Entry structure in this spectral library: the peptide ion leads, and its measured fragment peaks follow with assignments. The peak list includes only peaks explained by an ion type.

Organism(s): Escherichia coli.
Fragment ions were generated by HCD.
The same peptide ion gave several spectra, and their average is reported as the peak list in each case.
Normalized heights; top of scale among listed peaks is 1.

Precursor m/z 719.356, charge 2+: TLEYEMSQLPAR
101.071; 0.156 [Q immonium]
102.055; 0.109 [E immonium]
136.075; 0.239 [Y immonium]
141.102; 0.085 [internal PA-28]
169.097; 0.099 [internal PA]
175.118; 0.161 [y1]
187.143; 1.000 [a2]
197.128; 0.062 [b2-18]
215.138; 0.448 [b2]
216.098; 0.048 [internal SQ]
243.133; 0.060 [internal LE]
343.208; 0.308 [y3]
344.181; 0.156 [b3]
456.292; 0.109 [y4]
584.350; 0.069 [y5]
671.381; 0.264 [y6]
802.421; 0.291 [y7]
931.464; 0.278 [y8]
1094.526; 0.319 [y9]
1223.569; 0.273 [y10]
Probability: 99%

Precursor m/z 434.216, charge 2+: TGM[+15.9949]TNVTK
129.102; 0.636 [y1-18]
130.086; 0.508 [y1-17]
131.082; 0.605 [a2]
141.066; 0.125 [b2-18]
147.113; 0.910 [y1]
159.077; 0.943 [b2]
173.128; 0.127 [internal VT-28]
186.123; 0.160 [internal NV-28]
198.088; 0.130 [internal TN-18]
201.123; 0.220 [internal VT]
205.064; 0.164 [internal GM[+15.9949]]
214.119; 0.128 [internal NV]
216.098; 0.424 [internal TN]
230.150; 0.209 [y2-18]
242.114; 0.171 [b3-64]
248.160; 1.000 [y2]
249.090; 0.171 [internal M[+15.9949]T]
272.659; 0.073 [y5-18^2+]
288.100; 0.120 [b3-18]
306.112; 0.172 [b3]
347.228; 0.271 [y3]
363.136; 0.092 [internal M[+15.9949]TN]
444.247; 0.106 [y4-17]
461.271; 0.338 [y4]
462.201; 0.077 [internal M[+15.9949]TNV]
544.310; 0.188 [y5-18]
556.278; 0.073 [b6-64]
562.319; 0.641 [y5]
645.355; 0.268 [y6-64]
702.379; 0.516 [y7-64]
709.361; 0.184 [y6]
766.377; 0.212 [y7]
Probability: 99%

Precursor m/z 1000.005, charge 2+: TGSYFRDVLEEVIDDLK
147.113; 0.836 [y1]
260.197; 1.000 [y2]
375.224; 0.418 [y3]
490.253; 0.453 [y4]
603.329; 0.328 [y5]
649.307; 0.506 [b11^2+]
926.448; 0.275 [b8]
991.502; 0.328 [p-17^2+]
1168.574; 0.328 [b10]
1297.605; 0.437 [b11]
1396.679; 0.357 [b12]
1624.776; 0.301 [b14]
1739.816; 0.607 [b15]
Probability: 99%

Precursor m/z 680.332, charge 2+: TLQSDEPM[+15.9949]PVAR
101.071; 0.367 [Q immonium]
175.117; 0.091 [y1]
187.144; 1.000 [a2]
197.131; 0.047 [b2-18]
215.139; 0.248 [b2]
216.097; 0.059 [internal QS]
242.147; 0.065 [internal LQ]
246.155; 0.062 [y2]
343.198; 0.076 [b3]
442.278; 0.230 [y4]
622.360; 0.180 [y6-64]
686.366; 0.372 [y6]
866.440; 0.117 [y8-64]
953.464; 0.253 [y9-64]
1017.466; 0.451 [y9]
1081.539; 0.164 [y10-64]
1145.525; 0.209 [y10]
Probability: 99%